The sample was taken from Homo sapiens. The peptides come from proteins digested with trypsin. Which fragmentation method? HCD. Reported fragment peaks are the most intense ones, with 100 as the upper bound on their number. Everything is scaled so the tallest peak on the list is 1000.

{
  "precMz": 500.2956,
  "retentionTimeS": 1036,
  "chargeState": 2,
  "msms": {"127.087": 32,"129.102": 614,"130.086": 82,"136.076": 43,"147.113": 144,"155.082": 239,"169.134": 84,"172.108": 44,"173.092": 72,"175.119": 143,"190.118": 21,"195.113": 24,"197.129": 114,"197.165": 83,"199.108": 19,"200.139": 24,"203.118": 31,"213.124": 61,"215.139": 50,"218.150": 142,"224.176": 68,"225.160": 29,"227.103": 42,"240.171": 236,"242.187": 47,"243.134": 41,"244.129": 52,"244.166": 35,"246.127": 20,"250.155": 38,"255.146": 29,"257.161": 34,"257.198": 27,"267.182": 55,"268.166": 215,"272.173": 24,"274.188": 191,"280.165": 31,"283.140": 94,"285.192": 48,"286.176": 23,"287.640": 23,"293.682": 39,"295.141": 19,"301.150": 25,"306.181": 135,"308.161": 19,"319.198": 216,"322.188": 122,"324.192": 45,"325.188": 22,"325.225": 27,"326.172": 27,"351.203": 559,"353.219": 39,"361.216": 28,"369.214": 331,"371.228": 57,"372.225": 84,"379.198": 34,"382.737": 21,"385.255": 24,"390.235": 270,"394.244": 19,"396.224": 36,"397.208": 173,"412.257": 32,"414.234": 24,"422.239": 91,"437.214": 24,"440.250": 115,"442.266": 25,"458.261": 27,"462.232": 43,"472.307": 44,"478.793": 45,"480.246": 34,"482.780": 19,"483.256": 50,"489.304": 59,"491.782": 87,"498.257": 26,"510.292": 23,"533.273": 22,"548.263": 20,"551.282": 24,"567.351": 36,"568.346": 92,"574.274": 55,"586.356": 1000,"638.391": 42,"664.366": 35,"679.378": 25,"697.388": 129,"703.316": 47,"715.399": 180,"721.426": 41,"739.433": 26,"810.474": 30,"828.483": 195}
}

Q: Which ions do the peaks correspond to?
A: y1-H2O+ (129.102), y1-NH3+ (130.086), y1+ (147.113), b1+ (172.108), y2-H2O+ (200.139), y2+ (218.150), ATA internal (244.129), a2+ (257.198), b2-H2O+ (267.182), b2-NH3+ (268.166), b2+ (285.192), y6++ (293.682), EPV-H2O internal (308.161), y3+ (319.198), EPV internal (326.172), PVAT internal (369.214), y4-H2O+ (372.225), y4+ (390.235), b3-H2O+ (396.224), b3-NH3+ (397.208), b3+ (414.234), PVATA internal (440.250), y5+ (489.304), precursor-NH3++ (491.782), y6-H2O+ (568.346), y6+ (586.356), b6-NH3+ (664.366), y7-H2O+ (697.388), y7+ (715.399), y8-H2O+ (810.474), y8+ (828.483)

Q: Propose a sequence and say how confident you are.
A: [Carbamyl]-KLEPVATAK - 99%

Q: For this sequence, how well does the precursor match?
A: Taking 500.2953 as the calculated m/z, the error equals +0.6 ppm.

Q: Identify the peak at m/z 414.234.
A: m/z 414.234: b3+, the first 3 residues (KLE), charge 1+.

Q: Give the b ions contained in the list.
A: b1, b2 and b3.